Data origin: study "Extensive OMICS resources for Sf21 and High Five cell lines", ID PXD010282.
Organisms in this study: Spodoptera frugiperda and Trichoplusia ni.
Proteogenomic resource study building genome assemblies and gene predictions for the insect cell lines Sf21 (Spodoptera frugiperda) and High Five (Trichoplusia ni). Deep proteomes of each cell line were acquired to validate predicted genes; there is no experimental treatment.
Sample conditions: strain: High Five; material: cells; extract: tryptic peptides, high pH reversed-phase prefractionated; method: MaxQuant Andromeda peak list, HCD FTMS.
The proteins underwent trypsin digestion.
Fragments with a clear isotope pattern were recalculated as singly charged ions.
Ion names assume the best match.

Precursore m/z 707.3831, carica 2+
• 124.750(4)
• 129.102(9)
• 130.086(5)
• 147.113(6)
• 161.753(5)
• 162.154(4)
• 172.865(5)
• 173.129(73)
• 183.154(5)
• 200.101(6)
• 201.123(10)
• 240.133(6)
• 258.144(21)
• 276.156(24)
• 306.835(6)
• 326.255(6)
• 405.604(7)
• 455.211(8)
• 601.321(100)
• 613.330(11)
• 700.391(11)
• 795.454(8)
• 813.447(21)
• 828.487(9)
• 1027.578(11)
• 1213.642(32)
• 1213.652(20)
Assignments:
147.11,y1
276.16,y2
601.32,y5
700.39,y6
828.49,y7
1027.58,y9
1213.64,y11
201.12,b2
258.14,b3
813.45,b8
129.10,y1-18
130.09,y1-17
240.13,b3-18
173.13,a2
200.10,int(AQ)
455.21,int(PLDE)
Putative peptide: SIGEAQKVPLDEK (confidence 99%)
Precursor mass error: +0.4 ppm; Explained intensity: 81%; Cleavages seen: 8 of 12; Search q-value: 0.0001; Taxon: Trichoplusia ni; Neutral mass: 1412.752 Da; Stretches of unproven order: S1-I2, A5-Q6, P9-D11